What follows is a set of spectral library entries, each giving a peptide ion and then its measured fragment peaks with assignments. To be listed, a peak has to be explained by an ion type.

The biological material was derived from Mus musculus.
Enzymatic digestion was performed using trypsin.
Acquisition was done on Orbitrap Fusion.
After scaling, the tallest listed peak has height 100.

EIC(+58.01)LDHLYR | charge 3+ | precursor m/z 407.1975
picco 112.088: 8 "immonium R-NH3"
picco 136.076: 60 "immonium Y"
picco 158.093: 25 "y1-NH3"
picco 175.120: 73 "y1"
picco 215.140: 57 "a2"
picco 225.101: 13 "internal DH-CO"
picco 225.125: 15 "b2-H2O"
picco 251.153: 20 "internal HL"
picco 253.094: 47 "internal DH"
picco 294.669: 71 "y4(2+)"
picco 338.185: 64 "y2"
picco 343.176: 23 "y5-H2O(2+)"
picco 352.183: 63 "y5(2+)"
picco 366.181: 28 "internal LDH"
picco 451.270: 87 "y3"
picco 480.228: 21 "y7-H2O(2+)"
picco 489.235: 29 "y7(2+)"
picco 588.332: 87 "y4"
picco 703.360: 100 "y5"
Certainty: 0.99

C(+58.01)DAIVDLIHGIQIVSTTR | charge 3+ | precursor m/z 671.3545
picco 157.134: 6 "internal AI-CO"
picco 175.120: 6 "y1"
picco 185.129: 4 "internal AI"
picco 249.055: 17 "a2"
picco 251.152: 8 "internal IH"
picco 259.039: 7 "b2-H2O"
picco 277.051: 100 "b2"
picco 320.095: 5 "a3"
picco 328.189: 26 "internal IVD"
picco 330.078: 9 "b3-H2O"
picco 348.089: 93 "b3"
picco 433.177: 14 "a4"
picco 441.274: 7 "internal IVDL"
picco 461.176: 10 "b4"
picco 464.251: 22 "y4"
picco 556.319: 82 "y10(2+)"
picco 563.320: 19 "y5"
picco 612.859: 12 "y11(2+)"
picco 669.397: 9 "y12(2+)"
picco 676.405: 18 "y6"
picco 726.919: 33 "y13(2+)"
picco 776.453: 82 "y14(2+)"
picco 804.463: 35 "y7"
picco 832.996: 20 "y15(2+)"
picco 833.496: 24 "y15(2+) isotope"
picco 868.513: 22 "y16(2+)"
picco 917.546: 17 "y8"
picco 974.571: 100 "y9"
picco 1111.631: 77 "y10"
picco 1224.706: 13 "y11"
Certainty: 0.99

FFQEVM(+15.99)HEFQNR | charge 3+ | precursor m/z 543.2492
picco 175.120: 24 "y1"
picco 240.100: 10 "internal QE-H2O"
picco 258.110: 13 "internal QE"
picco 267.151: 100 "a2"
picco 276.136: 14 "internal FQ"
picco 289.163: 9 "y2"
picco 295.147: 13 "b2"
picco 415.702: 27 "y6(2+)"
picco 417.225: 14 "y3"
picco 457.223: 16 "y7-CH4SO(2+)"
picco 489.223: 20 "y7(2+)"
picco 506.756: 11 "y8-CH4SO(2+)"
picco 538.759: 10 "y8(2+)"
picco 564.295: 42 "y4"
picco 571.280: 7 "y9-CH4SO(2+)"
picco 594.274: 16 "y9-H2O(2+)"
picco 603.278: 18 "y9(2+)"
picco 658.304: 38 "y10-H2O(2+)"
picco 658.800: 67 "y10-NH3(2+)"
picco 667.309: 12 "y10(2+)"
picco 693.337: 56 "y5"
picco 708.846: 24 "y11-CH4SO(2+)"
picco 740.844: 19 "y11(2+)"
picco 741.343: 23 "y11(2+) isotope"
picco 830.399: 62 "y6"
picco 913.434: 41 "y7-CH4SO"
picco 977.432: 15 "y7"
picco 1012.500: 15 "y8-CH4SO"
picco 1076.512: 11 "y8"
picco 1141.543: 7 "y9-CH4SO"
Certainty: 0.99

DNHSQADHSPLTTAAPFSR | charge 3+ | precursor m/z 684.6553
picco 175.121: 28 "y1"
picco 244.131: 11 "internal TAA"
picco 367.143: 17 "b3"
picco 453.182: 35 "b8(2+)"
picco 496.701: 35 "b9(2+)"
picco 506.279: 44 "y4"
picco 521.797: 16 "y10-H2O(2+)"
picco 530.797: 17 "y10(2+)"
picco 564.228: 15 "b5-H2O"
picco 577.315: 41 "y5"
picco 601.769: 15 "b11(2+)"
picco 648.347: 48 "y6"
picco 653.267: 24 "b6"
picco 678.660: 30 "parent-H2O(3+)"
picco 749.401: 62 "y7"
picco 768.302: 24 "b7"
picco 834.417: 15 "y16-H2O(2+)"
picco 843.436: 19 "y16(2+)"
picco 850.451: 100 "y8"
picco 905.355: 18 "b8"
picco 992.385: 33 "b9"
picco 1060.588: 86 "y10"
Certainty: 0.99